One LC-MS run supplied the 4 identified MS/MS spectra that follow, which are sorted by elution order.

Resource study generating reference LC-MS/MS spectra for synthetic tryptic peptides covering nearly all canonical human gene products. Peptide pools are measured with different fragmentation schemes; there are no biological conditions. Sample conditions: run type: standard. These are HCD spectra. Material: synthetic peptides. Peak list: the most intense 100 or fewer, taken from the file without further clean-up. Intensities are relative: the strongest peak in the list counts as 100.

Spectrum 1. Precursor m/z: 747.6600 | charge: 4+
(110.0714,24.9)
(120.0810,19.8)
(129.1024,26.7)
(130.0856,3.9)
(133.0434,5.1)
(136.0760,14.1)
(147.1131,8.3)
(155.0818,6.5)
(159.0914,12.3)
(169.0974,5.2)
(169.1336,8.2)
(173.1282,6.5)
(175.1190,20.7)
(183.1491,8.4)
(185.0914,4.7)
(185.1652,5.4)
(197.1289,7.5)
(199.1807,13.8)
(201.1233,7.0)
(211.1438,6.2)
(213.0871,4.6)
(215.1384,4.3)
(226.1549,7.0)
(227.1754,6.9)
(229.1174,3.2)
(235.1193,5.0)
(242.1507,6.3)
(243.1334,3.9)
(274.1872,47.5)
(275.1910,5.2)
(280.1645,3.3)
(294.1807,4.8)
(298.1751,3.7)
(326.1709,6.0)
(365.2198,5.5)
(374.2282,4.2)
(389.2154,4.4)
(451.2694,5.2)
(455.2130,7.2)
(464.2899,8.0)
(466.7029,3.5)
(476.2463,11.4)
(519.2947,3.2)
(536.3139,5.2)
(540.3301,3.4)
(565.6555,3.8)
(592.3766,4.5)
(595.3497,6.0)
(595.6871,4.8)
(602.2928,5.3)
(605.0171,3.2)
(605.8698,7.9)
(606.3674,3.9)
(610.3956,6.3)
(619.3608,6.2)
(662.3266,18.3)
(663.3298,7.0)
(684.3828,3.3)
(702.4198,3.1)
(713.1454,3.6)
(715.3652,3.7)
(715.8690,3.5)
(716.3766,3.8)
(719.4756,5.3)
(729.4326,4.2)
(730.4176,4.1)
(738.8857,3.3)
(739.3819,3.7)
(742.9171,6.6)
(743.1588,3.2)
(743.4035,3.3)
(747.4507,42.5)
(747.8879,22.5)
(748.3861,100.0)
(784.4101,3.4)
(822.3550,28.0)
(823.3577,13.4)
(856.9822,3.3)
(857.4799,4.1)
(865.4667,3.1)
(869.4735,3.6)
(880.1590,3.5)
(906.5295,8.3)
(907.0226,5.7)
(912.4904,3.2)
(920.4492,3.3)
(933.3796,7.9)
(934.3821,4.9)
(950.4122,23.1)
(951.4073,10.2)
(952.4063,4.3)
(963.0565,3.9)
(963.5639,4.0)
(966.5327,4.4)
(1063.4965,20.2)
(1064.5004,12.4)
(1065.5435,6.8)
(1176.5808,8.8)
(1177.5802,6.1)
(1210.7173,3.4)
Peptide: KPSLLAHPGPLVKSGETVILQC[Carbamidomethyl]WSDVR
Match confidence: confident, 99%
Intensity explained: 54%; Backbone bonds with an ion: 16 of 26; Residues whose order the peaks leave open: K1-P2, S3-A6, P10-V12, K13-T17
Peaks accounted for: 110.0714 immonium H; 133.0434 immonium C(cam); 155.0818 int PG; 159.0914 immonium W; 173.1282 int SL-CO; 175.1190 y(1); 183.1491 int PL-CO; 185.0914 int PS; 199.1807 int LL-CO; 201.1233 int SL; 211.1438 int PL; 226.1549 b(2); 227.1754 int LL; 235.1193 int HP; 242.1507 int LQ; 274.1872 y(2); 275.1910 y(2) iso1; 280.1645 int PSL-H2O; 298.1751 int PSL; 365.2198 b(7)-H2O^2+; 374.2282 b(7)^2+; 389.2154 y(3); 451.2694 b(9)^2+; 464.2899 int PGPLV; 466.7029 y(7)-H2O^2+; 476.2463 y(4); 592.3766 b(6)-H2O; 605.8698 b(12)^2+; 606.3674 b(12)^2+ iso1; 610.3956 b(6); 662.3266 y(5); 663.3298 y(5) iso1; 715.3652 y(19)^3+; 729.4326 b(7)-H2O; 730.4176 b(7)-NH3; 743.1588 precursor-H2O^4+; 743.4035 precursor-NH3^4+; 822.3550 y(6); 823.3577 y(6) iso1; 856.9822 b(17)^2+; 857.4799 b(17)^2+ iso1; 906.5295 b(18)^2+; 933.3796 y(7)-NH3; 934.3821 y(7)-NH3 iso1; 950.4122 y(7); 951.4073 y(7) iso1; 952.4063 y(7) iso2; 963.0565 b(19)^2+; 963.5639 b(19)^2+ iso1; 1063.4965 y(8); 1064.5004 y(8) iso1; 1176.5808 y(9); 1177.5802 y(9) iso1; 1210.7173 b(12)

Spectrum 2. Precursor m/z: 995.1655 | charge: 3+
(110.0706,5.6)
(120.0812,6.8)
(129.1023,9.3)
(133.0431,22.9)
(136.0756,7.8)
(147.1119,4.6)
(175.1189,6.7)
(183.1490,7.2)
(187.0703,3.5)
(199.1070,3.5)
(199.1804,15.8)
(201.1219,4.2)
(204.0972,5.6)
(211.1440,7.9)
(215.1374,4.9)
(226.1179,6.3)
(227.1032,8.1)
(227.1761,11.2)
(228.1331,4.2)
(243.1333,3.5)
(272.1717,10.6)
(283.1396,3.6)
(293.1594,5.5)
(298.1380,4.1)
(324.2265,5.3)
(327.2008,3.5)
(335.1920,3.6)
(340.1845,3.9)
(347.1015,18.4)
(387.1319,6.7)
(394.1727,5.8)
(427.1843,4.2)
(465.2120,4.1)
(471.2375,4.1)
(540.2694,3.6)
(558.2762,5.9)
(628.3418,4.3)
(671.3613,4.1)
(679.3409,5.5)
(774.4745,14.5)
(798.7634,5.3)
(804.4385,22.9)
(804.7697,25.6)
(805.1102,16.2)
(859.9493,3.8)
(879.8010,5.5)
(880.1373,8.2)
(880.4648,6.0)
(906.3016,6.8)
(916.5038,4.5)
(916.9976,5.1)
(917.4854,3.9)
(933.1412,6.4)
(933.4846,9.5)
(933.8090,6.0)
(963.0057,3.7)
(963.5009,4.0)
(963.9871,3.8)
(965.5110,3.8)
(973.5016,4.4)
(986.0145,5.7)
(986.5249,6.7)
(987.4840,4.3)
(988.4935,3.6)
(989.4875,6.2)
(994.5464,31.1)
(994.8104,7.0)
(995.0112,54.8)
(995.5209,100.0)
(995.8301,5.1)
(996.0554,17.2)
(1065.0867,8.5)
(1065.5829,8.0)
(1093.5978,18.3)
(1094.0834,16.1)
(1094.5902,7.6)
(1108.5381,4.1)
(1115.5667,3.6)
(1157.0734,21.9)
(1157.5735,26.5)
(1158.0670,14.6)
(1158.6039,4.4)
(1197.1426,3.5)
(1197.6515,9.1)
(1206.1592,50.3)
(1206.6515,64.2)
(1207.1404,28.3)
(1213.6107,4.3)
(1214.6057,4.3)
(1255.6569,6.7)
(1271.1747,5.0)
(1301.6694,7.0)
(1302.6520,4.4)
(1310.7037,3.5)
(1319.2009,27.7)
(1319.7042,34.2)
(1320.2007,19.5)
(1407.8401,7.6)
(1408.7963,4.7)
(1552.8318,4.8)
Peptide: DAC[Carbamidomethyl]PEPQGPSLLTLRALQELDLTAC[Carbamidomethyl]SK
Match confidence: confident, 99%
Intensity explained: 35%; Backbone bonds with an ion: 11 of 26; Residues whose order the peaks leave open: D1-A2, P4-E5, P6-Q7, P9-L11, T13-D21, L22-T23, C25-S26
Peaks accounted for: 129.1023 y(1)-H2O; 133.0431 immonium C(cam); 147.1119 y(1); 187.0703 b(2); 283.1396 int PQG; 347.1015 b(3); 387.1319 int C[Carbamidomethyl]PE; 394.1727 y(3); 465.2120 y(4); 679.3409 y(6); 859.9493 y(15)^2+; 879.8010 y(24)^3+; 880.1373 y(24)^3+ iso1; 880.4648 y(24)^3+ iso2; 916.5038 y(16)^2+; 916.9976 y(16)^2+ iso1; 933.1412 y(25)^3+; 965.5110 b(18)-H2O^2+; 989.4875 precursor-NH3^3+; 1065.0867 y(19)^2+; 1065.5829 y(19)^2+ iso1; 1093.5978 y(20)^2+; 1197.1426 y(22)-H2O^2+; 1197.6515 y(22)-NH3^2+; 1206.1592 y(22)^2+; 1206.6515 y(22)^2+ iso1; 1310.7037 y(24)-NH3^2+; 1319.2009 y(24)^2+; 1319.7042 y(24)^2+ iso1; 1320.2007 y(24)^2+ iso2

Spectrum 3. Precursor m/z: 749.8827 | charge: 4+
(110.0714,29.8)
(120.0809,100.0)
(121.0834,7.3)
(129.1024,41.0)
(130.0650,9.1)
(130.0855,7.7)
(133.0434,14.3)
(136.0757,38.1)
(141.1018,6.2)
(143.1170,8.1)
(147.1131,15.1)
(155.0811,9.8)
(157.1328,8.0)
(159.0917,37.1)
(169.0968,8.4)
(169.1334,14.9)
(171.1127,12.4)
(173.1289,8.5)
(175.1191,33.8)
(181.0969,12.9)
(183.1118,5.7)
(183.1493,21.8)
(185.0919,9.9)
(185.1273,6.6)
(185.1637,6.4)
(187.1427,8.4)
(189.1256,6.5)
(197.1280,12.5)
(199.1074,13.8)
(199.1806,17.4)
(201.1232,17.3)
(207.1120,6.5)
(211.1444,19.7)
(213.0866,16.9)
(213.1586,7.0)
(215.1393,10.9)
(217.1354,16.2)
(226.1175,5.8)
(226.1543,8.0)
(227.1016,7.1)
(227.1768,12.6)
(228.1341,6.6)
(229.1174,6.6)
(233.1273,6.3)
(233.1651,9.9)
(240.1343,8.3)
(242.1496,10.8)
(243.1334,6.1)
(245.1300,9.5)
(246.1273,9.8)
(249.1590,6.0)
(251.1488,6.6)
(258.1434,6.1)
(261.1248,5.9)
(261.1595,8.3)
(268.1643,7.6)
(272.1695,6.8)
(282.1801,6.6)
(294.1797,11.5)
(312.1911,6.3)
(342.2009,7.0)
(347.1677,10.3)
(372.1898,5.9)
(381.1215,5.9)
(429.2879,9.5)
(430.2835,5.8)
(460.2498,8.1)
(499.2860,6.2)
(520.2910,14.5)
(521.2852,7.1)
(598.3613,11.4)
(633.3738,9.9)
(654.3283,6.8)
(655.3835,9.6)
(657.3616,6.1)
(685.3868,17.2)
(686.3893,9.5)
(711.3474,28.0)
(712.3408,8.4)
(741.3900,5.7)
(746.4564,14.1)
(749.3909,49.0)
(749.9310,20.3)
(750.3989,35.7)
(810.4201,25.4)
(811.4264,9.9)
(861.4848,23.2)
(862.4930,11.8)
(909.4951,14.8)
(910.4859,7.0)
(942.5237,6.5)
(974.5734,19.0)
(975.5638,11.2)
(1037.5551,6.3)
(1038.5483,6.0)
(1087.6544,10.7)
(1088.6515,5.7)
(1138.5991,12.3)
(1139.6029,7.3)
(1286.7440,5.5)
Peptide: KEAGIVLSSFFWGYC[Carbamidomethyl]LTQVVGGHLGDR
Match confidence: confident, 98%
Intensity explained: 34%; Backbone bonds with an ion: 12 of 26; Residues whose order the peaks leave open: K1-E2, A3-I5, L7-L16, G22-H23, G25-D26
Peaks accounted for: 110.0714 immonium H; 120.0809 immonium F; 121.0834 immonium F iso1; 133.0434 immonium C(cam); 136.0757 immonium Y; 159.0917 immonium W; 175.1191 y(1); 185.0919 b(4)-NH3^2+; 240.1343 b(2)-H2O; 242.1496 int AGI; 258.1434 b(2); 347.1677 y(3); 381.1215 int GYC[Carbamidomethyl]; 460.2498 y(4); 499.2860 b(5); 598.3613 b(6); 654.3283 y(6); 711.3474 y(7); 810.4201 y(8); 811.4264 y(8) iso1; 909.4951 y(9); 1037.5551 y(10); 1138.5991 y(11); 1139.6029 y(11) iso1

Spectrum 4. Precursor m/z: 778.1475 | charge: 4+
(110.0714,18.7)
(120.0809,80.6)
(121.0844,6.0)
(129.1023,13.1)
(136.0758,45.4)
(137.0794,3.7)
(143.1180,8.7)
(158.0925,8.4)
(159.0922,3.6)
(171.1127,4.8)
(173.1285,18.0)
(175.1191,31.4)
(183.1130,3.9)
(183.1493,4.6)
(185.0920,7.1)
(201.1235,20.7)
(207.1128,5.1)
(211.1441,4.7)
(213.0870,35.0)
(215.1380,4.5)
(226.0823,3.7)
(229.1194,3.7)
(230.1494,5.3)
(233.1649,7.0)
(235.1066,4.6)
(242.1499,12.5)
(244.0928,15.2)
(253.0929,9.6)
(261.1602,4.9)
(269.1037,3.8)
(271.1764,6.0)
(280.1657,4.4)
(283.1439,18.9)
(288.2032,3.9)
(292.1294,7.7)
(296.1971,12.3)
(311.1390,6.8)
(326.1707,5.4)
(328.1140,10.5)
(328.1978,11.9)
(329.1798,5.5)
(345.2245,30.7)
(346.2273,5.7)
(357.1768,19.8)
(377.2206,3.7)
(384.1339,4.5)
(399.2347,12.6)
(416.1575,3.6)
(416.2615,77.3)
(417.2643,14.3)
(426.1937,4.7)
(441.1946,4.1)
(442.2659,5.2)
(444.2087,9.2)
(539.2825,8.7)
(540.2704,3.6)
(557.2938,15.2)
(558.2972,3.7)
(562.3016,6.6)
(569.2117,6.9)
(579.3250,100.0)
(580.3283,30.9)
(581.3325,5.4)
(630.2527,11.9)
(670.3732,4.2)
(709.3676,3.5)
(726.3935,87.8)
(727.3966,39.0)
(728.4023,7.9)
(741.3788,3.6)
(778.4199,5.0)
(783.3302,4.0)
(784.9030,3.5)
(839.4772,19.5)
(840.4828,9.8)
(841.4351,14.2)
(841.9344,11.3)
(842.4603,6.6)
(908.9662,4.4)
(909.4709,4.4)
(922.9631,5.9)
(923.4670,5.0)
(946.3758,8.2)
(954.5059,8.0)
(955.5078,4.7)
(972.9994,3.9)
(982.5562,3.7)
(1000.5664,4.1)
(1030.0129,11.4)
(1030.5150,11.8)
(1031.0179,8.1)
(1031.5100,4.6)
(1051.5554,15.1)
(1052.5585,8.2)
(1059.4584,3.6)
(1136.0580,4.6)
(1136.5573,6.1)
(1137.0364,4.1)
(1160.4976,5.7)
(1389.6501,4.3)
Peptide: LSIQDITKTLGQMHDYVDPDIFYAGIR
Match confidence: confident, 99%
Intensity explained: 89%; Backbone bonds with an ion: 16 of 26; Residues whose order the peaks leave open: L1-S2, I3-Q4, T7-T9, L10-D15, V17-D18
Peaks accounted for: 110.0714 immonium H; 120.0809 immonium F; 121.0844 immonium F iso1; 136.0758 immonium Y; 137.0794 immonium Y iso1; 143.1180 int LG-CO; 158.0925 y(1)-NH3; 171.1127 int LG; 173.1285 a(2); 175.1191 y(1); 183.1130 b(2)-H2O; 185.0920 int DP-CO; 201.1235 b(2); 207.1128 int YA-CO; 213.0870 int DP; 215.1380 int IT; 229.1194 int DI; 230.1494 int TK; 233.1649 int IF-CO; 235.1066 int YA; 242.1499 int IQ; 244.0928 int QD; 253.0929 int HD; 261.1602 int IF; 271.1764 y(2)-NH3; 283.1439 int FY-CO; 288.2032 y(2); 292.1294 int YAG; 296.1971 b(3)-H2O; 311.1390 int FY; 326.1707 int PDI; 328.1140 int DPD; 328.1978 y(3)-NH3; 329.1798 int SIQ; 345.2245 y(3); 346.2273 y(3) iso1; 357.1768 int IQD; 384.1339 int MHD; 399.2347 y(4)-NH3; 416.1575 int HDY; 416.2615 y(4); 417.2643 y(4) iso1; 441.1946 int DPDI; 442.2659 b(4); 444.2087 int SIQD; 539.2825 b(5)-H2O; 540.2704 b(5)-NH3; 557.2938 b(5); 558.2972 b(5) iso1; 562.3016 y(5)-NH3; 579.3250 y(5); 580.3283 y(5) iso1; 581.3325 y(5) iso2; 670.3732 b(6); 709.3676 y(6)-NH3; 726.3935 y(6); 727.3966 y(6) iso1; 728.4023 y(6) iso2; 839.4772 y(7); 840.4828 y(7) iso1; 841.4351 b(15)^2+; 841.9344 b(15)^2+ iso1; 922.9631 b(16)^2+; 923.4670 b(16)^2+ iso1; 954.5059 y(8); 955.5078 y(8) iso1; 982.5562 b(9)-H2O; 1000.5664 b(9); 1030.0129 b(18)^2+; 1030.5150 b(18)^2+ iso1; 1031.0179 b(18)^2+ iso2; 1051.5554 y(9); 1052.5585 y(9) iso1; 1136.0580 b(20)^2+; 1136.5573 b(20)^2+ iso1